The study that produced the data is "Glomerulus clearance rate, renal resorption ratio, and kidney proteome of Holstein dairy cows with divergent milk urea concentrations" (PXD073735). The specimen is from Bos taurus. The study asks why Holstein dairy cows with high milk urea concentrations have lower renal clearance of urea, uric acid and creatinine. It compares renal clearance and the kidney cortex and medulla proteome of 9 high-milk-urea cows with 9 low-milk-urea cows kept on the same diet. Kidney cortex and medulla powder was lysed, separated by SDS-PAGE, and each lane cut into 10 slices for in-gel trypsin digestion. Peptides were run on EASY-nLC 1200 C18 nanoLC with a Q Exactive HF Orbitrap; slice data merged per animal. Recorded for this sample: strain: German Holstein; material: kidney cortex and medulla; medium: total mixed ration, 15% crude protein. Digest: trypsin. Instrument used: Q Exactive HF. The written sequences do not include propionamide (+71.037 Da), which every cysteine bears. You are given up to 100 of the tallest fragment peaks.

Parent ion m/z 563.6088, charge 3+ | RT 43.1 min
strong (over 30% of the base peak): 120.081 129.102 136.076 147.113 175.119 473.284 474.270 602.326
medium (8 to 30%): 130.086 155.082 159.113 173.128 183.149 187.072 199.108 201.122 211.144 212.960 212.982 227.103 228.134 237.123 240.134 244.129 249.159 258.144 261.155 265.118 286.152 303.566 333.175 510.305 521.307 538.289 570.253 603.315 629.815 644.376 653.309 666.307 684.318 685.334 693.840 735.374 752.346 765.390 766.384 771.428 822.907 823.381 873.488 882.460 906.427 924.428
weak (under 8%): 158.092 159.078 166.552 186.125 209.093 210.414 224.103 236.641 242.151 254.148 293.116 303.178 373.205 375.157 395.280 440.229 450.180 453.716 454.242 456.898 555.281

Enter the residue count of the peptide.
Residue count: 15.

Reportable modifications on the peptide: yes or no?
Yes, it is modified: deamidation on Q3.

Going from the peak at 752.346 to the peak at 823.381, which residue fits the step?
Subtraction gives 71.035, which matches the residue mass of alanine (A) (71.037).

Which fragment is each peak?
mz,ion
136.076,Y immonium
473.284,y4
602.326,y5
175.119,y1
765.390,y6
906.427,b9-H2O
924.428,b9
211.144,b2
823.381,b8
286.152,y2-NH3
183.149,a2
752.346,b7
303.178,y2
158.092,y1-NH3

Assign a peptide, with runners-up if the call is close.
LPQ[Deamidated]PEEGATYEGIQR
Estimated probability: 90%
Close rivals: -

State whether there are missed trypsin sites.
No missed sites.

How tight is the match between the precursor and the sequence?
A theoretical m/z of 563.6091 puts the error at -0.4 ppm.

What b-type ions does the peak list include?
b2, b7, b8 and b9.